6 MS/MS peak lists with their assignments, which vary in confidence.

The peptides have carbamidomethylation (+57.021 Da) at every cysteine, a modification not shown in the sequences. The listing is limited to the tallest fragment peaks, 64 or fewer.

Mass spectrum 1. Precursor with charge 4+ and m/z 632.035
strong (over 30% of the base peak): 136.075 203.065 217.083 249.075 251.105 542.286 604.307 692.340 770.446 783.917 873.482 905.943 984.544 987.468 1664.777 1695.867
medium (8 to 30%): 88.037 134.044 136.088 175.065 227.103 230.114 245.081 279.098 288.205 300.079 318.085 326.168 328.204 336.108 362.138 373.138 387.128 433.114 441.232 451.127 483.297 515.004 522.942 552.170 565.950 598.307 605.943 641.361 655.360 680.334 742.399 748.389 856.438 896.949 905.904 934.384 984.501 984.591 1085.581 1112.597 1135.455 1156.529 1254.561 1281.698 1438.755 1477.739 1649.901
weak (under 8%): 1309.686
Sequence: RFHTLSGGKPQ(deam)VEGAEDYTDSDD (highly likely, 95%)
Ions assigned: [(134.044, "y(1)"), (136.075, "imm(Y)"), (203.065, "int DS"), (217.083, "int TD"), (227.103, "int PQ(deam)"), (249.075, "y(2)"), (251.105, "int DY-CO"), (279.098, "int DY"), (336.108, "y(3)"), (373.138, "int GAED"), (433.114, "y(4)-H2O"), (441.232, "b(3)"), (451.127, "y(4)"), (522.942, "b(15)+++"), (542.286, "b(4)"), (552.170, "y(5)"), (565.950, "b(16)+++"), (604.307, "b(17)+++"), (655.360, "b(5)"), (692.340, "b(19)+++"), (742.399, "b(6)"), (748.389, "b(14)++"), (783.917, "b(15)++"), (856.438, "b(8)"), (896.949, "b(17)-H2O++"), (905.943, "b(17)++"), (984.544, "b(9)"), (987.468, "b(18)++"), (1309.686, "b(12)"), (1438.755, "b(13)"), (1477.739, "b(14)-H2O"), (1695.867, "b(16)")]

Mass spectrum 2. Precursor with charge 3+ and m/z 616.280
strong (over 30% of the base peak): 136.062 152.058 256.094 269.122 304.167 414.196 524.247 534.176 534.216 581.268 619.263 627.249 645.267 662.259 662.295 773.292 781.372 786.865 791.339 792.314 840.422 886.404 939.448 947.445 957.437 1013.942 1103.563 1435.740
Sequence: DGTIHQFSAVEQDDQ(deam)R (highly likely, 85%)
Ions assigned: [(256.094, "b(3)-H2O"), (524.247, "b(5)"), (534.216, "y(4)"), (662.295, "y(11)++"), (781.372, "b(7)-H2O"), (886.404, "b(8)"), (957.437, "b(9)")]

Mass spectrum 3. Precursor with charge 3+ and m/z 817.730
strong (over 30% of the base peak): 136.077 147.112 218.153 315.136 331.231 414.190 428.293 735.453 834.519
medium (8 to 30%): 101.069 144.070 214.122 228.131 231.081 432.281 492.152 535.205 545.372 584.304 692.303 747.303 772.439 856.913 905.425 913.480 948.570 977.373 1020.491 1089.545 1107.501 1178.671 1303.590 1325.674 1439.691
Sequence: GEQVVNIGSQDM(ox)NDNVW(kyn)LTLAK (about even, 40%)
Ions assigned: [(147.112, "y(1)"), (218.153, "y(2)"), (315.136, "b(3)"), (331.231, "y(3)"), (432.281, "y(4)"), (545.372, "y(5)"), (735.453, "y(6)"), (834.519, "y(7)"), (948.570, "y(8)"), (1439.691, "y(12)")]

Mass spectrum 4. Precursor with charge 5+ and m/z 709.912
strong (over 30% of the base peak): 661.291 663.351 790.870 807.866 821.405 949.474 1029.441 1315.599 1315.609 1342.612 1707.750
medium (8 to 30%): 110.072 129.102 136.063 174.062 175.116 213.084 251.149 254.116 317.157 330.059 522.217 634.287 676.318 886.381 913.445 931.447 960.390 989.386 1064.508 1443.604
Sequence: MSTSDDIHN(deam)TTATGKCPFHQGGHDQSAGAGTTTR (about even, 40%) or MSTSDDIHNTTATGKCPFHQGGHDQSAGAGTTTR picked at isotope +1 (less likely, 15%)
The 1 Da shift has two readings: isotope or deamidation.
Ions assigned under the best match: [(110.072, "imm(H)"), (175.116, "y(1)"), (251.149, "int IH"), (663.351, "y(7)"), (790.870, "y(16)++"), (821.405, "y(9)"), (931.447, "y(10)-H2O"), (949.474, "y(10)"), (1064.508, "y(11)"), (1315.599, "y(14)"), (1707.750, "y(33)++")]

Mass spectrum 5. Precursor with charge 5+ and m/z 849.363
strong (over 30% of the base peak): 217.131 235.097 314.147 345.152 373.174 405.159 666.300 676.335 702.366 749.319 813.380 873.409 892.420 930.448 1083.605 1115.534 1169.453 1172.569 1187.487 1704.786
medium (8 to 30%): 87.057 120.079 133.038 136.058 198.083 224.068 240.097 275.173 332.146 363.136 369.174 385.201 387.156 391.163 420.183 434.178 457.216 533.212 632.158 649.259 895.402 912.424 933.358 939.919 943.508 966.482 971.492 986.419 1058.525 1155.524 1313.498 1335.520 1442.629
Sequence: N(deam)FQQFFGDDSPFCQEGSPFQSSPFCQGGQGGNGGGQQQK (about even, 40%) or NFQ(deam)QFFGDDSPFCQEGSPFQSSPFCQGGQGGNGGGQQQK (less likely, 15%)
The peaks do not settle the modification site.
Ions assigned under the best match: [(87.057, "imm(N)"), (120.079, "imm(F)"), (275.173, "y(2)"), (314.147, "int GQQ"), (391.163, "b(3)"), (457.216, "y(10)-NH3++"), (649.259, "b(5)-NH3"), (666.300, "b(5)"), (702.366, "y(7)"), (813.380, "b(6)"), (873.409, "y(9)"), (930.448, "y(10)"), (939.919, "y(19)++"), (1058.525, "y(11)"), (1115.534, "y(12)"), (1155.524, "y(13)-NH3"), (1169.453, "b(10)-H2O"), (1172.569, "y(13)"), (1187.487, "b(10)"), (1704.786, "y(17)")]

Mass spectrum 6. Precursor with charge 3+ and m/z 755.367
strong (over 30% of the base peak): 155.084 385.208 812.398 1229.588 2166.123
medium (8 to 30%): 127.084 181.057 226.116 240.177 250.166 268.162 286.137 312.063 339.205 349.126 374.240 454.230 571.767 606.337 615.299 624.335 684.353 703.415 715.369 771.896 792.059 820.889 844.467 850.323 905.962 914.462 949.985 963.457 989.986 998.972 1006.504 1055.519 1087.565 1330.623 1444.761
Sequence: GPLADGIVITPS(ph)HNPPEDGGIK (highly likely, 90%)
Ions assigned: [(155.084, "b(2)"), (268.162, "b(3)"), (339.205, "b(4)"), (374.240, "y(4)"), (385.208, "int DGIV"), (454.230, "b(5)"), (615.299, "y(12)-H3PO4++"), (624.335, "b(7)"), (715.369, "y(7)"), (771.896, "y(15)-H3PO4++"), (820.889, "y(15)++"), (914.462, "y(18)-H3PO4++"), (949.985, "y(19)-H3PO4++"), (963.457, "y(18)++"), (998.972, "y(19)++"), (1055.519, "y(20)++"), (1229.588, "y(12)-H3PO4"), (1330.623, "y(13)-H3PO4")]

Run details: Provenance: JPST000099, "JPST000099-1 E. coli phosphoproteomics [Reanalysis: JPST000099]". This sample is of Escherichia coli origin. Digestion protease: trypsin. Data were collected on TripleTOF 5600.